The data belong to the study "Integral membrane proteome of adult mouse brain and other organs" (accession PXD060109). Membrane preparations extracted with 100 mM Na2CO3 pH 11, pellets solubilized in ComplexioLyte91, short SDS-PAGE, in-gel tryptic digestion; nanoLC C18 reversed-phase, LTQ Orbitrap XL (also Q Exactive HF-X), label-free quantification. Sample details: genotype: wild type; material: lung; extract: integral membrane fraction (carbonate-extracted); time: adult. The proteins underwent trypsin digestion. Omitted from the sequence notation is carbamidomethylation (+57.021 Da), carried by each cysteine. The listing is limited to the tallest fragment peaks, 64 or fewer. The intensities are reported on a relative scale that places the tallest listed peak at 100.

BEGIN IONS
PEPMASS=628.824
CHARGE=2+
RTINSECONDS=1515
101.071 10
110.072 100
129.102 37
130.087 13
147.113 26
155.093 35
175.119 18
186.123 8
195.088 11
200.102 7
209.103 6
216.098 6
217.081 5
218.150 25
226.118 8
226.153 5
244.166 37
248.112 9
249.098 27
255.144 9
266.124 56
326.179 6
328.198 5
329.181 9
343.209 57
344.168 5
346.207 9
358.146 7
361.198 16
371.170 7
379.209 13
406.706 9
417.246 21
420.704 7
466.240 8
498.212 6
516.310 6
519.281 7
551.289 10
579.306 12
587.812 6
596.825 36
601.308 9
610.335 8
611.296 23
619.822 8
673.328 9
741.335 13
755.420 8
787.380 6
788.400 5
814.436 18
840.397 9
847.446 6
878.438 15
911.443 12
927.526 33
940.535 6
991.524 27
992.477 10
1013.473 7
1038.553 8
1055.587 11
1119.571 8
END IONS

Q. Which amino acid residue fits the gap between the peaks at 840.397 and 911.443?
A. Here the gap is 71.046, a match for alanine (A) with its residue mass of 71.037.

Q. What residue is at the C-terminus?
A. Lysine, written K.

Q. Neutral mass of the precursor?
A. The value is 1255.633 Da, the product of (m/z − 1.00728) and 2.

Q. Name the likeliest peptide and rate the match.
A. HQISM[Oxidation]QVAQAK
Posterior probability: 99%
Other contenders: nothing close

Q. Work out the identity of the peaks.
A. 110.072 is H immonium, 266.124 is b2, 129.102 is y1-H2O, 596.825 is prec-CH4SO^2, 927.526 is y9-CH4SO, 991.524 is y9, 249.098 is b2-NH3, 147.113 is y1, 218.150 is y2, 417.246 is y4, 814.436 is y8-CH4SO, 361.198 is b3-H2O, 878.438 is y8, 379.209 is b3, 741.335 is b6, 130.087 is y1-NH3, 911.443 is b8, 1055.587 is y10-CH4SO, 551.289 is y10-H2O^2, 101.071 is Q immonium, 840.397 is b7, 346.207 is y3, 329.181 is y3-NH3, 248.112 is b2-H2O, 1119.571 is y10, 619.822 is prec-H2O^2, 466.240 is b4, 200.102 is internal AQ, 420.704 is b7^2, 371.170 is b6^2, 516.310 is y5, 847.446 is b8-CH4SO, 328.198 is y3-H2O

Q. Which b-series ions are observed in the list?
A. b2, b3, b4, b6, b7 and b8.